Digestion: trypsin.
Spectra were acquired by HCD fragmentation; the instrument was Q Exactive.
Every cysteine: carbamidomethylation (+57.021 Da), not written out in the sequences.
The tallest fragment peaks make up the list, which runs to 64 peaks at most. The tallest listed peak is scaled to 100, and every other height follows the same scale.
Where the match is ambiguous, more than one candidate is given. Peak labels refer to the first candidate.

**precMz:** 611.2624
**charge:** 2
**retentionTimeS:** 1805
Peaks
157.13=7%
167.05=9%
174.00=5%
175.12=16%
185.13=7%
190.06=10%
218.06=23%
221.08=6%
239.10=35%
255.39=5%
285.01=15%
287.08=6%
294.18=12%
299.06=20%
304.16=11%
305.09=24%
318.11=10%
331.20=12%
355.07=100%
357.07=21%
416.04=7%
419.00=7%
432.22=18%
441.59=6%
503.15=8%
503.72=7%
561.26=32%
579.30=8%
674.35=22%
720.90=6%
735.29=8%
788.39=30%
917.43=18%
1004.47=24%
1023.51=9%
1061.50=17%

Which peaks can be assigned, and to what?
175.12,y1 +R
304.16,y2 +E
432.22,y3 +Q
561.26,y4 +E
674.35,y5 +L
788.39,y6 +N
917.43,y7 +E
1004.47,y8 +S
218.06,b2 +CG
305.09,b3 +S
287.08,b3-H2O
190.06,a2

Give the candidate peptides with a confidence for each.
#1 CGSENLEQER: high, 99%

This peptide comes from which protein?
Valine--tRNA ligase (valS, O67411), residues 713 to 722.

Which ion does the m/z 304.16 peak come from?
For m/z 304.16, the assignment is y2: the last 2 residues (ER), charge 1+.

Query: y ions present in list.
y1, y2, y3, y4, y5, y6, y7 and y8.